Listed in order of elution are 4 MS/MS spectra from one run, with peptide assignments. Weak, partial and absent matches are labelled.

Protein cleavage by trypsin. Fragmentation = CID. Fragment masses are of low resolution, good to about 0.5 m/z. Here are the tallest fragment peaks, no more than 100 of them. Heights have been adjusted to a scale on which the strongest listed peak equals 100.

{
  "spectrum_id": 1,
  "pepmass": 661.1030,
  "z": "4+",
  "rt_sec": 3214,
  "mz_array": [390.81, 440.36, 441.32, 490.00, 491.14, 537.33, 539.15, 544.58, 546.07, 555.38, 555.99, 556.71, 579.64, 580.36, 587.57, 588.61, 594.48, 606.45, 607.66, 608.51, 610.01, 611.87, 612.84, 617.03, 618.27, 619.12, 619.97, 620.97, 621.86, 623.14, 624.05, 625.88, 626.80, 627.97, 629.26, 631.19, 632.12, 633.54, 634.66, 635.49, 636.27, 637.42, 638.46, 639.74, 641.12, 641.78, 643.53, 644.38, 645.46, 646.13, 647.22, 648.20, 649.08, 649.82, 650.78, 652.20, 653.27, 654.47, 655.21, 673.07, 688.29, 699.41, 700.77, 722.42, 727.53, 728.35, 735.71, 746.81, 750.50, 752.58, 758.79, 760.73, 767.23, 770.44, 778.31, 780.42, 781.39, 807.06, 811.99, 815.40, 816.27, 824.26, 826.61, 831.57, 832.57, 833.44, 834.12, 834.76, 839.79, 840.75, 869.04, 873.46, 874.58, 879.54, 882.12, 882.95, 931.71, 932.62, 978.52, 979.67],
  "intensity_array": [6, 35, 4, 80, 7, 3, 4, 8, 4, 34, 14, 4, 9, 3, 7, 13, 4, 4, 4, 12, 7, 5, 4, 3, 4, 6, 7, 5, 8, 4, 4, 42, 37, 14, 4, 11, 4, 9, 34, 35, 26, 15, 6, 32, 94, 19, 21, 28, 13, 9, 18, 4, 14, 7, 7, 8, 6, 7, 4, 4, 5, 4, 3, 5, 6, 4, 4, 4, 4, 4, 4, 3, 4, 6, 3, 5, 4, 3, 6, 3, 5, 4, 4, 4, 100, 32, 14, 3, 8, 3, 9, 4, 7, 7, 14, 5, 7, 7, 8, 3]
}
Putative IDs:
1) RLPGDIQVVPIGVGPHANM(ox)QELER, 95%
Identified fragments:
440.36	b8²⁺
490.00	b9²⁺
555.38	y15³⁺
588.61	y16³⁺
780.42	b7
832.57	y15²⁺
879.54	b8
882.12	y16²⁺
978.52	b9
979.67	b9 13C

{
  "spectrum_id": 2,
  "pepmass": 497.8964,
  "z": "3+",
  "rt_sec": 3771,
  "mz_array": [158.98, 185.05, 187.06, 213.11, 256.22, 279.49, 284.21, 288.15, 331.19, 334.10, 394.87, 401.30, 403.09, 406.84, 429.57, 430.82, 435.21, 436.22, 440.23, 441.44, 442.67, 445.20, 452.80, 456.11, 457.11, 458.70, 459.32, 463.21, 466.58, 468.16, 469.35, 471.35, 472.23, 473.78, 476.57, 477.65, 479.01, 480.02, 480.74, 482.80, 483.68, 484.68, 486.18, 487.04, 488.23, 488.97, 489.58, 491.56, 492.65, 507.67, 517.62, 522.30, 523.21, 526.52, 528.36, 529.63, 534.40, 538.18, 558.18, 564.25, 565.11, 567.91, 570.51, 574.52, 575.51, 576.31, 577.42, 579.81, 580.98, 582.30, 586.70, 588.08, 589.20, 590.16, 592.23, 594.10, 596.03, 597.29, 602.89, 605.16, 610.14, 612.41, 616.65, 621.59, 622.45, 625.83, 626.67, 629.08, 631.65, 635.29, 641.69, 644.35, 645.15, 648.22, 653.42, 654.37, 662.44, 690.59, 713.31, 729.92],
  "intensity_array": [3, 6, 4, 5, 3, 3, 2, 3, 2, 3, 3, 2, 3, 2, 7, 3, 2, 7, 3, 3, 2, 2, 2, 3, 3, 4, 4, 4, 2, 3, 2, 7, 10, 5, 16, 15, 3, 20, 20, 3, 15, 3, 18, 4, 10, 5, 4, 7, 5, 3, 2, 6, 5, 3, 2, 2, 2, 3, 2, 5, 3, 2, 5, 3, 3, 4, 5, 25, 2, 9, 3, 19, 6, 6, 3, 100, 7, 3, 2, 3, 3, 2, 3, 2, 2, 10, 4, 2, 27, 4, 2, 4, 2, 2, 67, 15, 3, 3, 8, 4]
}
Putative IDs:
1) SVFM(ox)SSTTSASGTGR, 80%
Identified fragments:
187.06	b2
334.10	b3
579.81	y12²⁺
635.29	y7
653.42	y13²⁺

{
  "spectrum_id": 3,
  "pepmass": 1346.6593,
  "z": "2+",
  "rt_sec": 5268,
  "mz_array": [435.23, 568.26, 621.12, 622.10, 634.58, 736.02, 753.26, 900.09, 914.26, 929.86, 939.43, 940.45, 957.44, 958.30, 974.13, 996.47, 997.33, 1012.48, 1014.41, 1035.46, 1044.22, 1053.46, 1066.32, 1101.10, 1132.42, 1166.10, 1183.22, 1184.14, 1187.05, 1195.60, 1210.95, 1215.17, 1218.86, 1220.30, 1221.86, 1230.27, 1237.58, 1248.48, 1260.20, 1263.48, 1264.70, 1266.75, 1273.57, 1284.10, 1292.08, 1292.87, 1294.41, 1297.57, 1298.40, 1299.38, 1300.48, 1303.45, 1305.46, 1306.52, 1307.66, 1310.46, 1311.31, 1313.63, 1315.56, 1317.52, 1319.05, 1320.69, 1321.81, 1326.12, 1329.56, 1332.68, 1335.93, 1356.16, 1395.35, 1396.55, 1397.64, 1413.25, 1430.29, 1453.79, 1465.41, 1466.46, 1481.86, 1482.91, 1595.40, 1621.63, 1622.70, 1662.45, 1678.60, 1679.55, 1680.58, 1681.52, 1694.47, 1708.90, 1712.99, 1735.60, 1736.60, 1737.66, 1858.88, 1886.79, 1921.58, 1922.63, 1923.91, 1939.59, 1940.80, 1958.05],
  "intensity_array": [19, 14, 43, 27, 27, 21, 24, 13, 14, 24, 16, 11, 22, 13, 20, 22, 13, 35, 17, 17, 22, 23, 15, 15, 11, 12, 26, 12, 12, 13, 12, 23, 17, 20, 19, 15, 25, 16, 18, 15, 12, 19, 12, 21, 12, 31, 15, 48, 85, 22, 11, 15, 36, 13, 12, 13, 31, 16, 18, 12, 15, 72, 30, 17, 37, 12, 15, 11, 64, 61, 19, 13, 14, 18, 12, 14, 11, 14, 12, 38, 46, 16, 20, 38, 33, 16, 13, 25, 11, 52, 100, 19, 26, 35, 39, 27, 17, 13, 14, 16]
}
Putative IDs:
1) TGVSALELWGGPEPGTQLYDWPYR, 90%
Identified fragments:
435.23	y3
621.12	y4
736.02	y5
753.26	b8-H2O
939.43	b9-H2O
940.45	b9-H2O 13C
957.44	b9
958.30	b9 13C
996.47	b10-H2O
997.33	b10-H2O 13C
1012.48	y7
1014.41	b10
1053.46	b11-H2O
1297.57	b13
1298.40	y10
1299.38	y10 13C
1395.35	y11
1621.63	y13
1622.70	y13 13C
1678.60	y14
1735.60	y15
1921.58	y16
1922.63	y16 13C

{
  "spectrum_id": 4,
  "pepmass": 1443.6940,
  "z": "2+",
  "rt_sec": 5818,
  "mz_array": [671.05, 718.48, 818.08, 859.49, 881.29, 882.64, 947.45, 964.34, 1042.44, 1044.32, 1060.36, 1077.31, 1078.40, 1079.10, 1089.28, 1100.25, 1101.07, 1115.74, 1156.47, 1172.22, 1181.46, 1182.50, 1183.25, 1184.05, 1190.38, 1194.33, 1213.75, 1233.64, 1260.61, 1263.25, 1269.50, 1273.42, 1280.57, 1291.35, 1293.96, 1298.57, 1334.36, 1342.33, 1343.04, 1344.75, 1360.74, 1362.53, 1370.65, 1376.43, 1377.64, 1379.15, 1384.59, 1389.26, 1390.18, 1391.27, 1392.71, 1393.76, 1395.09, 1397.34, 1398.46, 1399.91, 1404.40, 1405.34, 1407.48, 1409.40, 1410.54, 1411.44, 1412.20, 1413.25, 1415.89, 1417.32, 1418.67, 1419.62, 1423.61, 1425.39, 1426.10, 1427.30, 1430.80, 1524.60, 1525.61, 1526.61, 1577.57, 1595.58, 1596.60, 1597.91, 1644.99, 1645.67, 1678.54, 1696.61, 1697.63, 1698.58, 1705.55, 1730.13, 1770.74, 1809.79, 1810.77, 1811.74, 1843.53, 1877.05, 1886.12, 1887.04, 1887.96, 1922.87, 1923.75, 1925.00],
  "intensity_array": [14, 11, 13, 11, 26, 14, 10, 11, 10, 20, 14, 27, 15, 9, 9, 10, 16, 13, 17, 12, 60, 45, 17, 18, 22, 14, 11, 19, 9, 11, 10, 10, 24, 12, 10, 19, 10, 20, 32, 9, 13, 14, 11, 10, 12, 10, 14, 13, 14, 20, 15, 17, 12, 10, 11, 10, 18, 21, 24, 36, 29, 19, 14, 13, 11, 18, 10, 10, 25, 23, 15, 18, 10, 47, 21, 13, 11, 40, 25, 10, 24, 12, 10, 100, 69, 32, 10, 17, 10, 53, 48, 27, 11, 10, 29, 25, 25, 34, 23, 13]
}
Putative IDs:
1) SDEENLFEIITADEVHYYLQAATSK, 99%
Identified fragments:
671.05	b6-NH3
881.29	y8
964.34	b8
1044.32	y9
1060.36	b9-NH3
1077.31	b9
1078.40	b9 13C
1156.47	y20²⁺
1181.46	y10
1182.50	y10 13C
1190.38	b10
1273.42	b11-H2O
1280.57	y11
1291.35	b11
1343.04	y23²⁺
1362.53	b12
1409.40	y12
1410.54	y12 13C
1524.60	y13
1525.61	y13 13C
1595.58	y14
1596.60	y14 13C
1696.61	y15
1697.63	y15 13C
1705.55	b15
1809.79	y16
1810.77	y16 13C
1922.87	y17
1923.75	y17 13C